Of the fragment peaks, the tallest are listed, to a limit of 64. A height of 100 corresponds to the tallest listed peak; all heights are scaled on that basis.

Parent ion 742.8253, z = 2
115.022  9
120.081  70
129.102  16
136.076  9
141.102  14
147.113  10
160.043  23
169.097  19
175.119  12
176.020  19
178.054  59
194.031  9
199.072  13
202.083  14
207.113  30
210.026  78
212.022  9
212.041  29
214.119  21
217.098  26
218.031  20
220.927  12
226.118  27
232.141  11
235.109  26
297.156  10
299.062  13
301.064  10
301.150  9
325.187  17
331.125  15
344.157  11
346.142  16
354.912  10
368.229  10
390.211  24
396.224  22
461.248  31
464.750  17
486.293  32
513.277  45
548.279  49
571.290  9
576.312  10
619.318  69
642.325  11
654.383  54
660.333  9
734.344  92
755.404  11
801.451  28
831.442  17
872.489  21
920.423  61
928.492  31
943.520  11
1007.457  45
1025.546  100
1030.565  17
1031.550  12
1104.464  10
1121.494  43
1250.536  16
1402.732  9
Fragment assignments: 175.119: y1 +R; 232.141: y2 +G; 390.211: y4 +GT; 461.248: y5 +A; 548.279: y6 +S; 619.318: y7 +A; 734.344: y8 +D; 920.423: y9 +W; 1007.457: y10 +S; 1121.494: y11 +N; 1250.536: y12 +E; 235.109: b2 +FS; 1104.464: y11-NH3; 217.098: b2-H2O; 346.142: b3-H2O; 207.113: a2; 331.125: internal SEN; 120.081: Imm-F
Assignment: FSENSWDASAGTGR (prob. 99%)
Molecular formula: C62H89N19O24; Calculated mass: 1483.6328 Da; Intensity explained: 40%; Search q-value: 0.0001; Protein match: Biorientation defective 1, isoform E (BOD1, A0A0B4KHZ9); Location: 267-280; Protein's organism: Drosophila melanogaster

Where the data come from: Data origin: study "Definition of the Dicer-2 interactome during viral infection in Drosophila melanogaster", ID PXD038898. Species: Drosophila melanogaster. Recorded for this sample: material: whole adult flies; extract: anti-GFP immunoprecipitate. Digestion: trypsin. What were the spectra measured on? Q Exactive.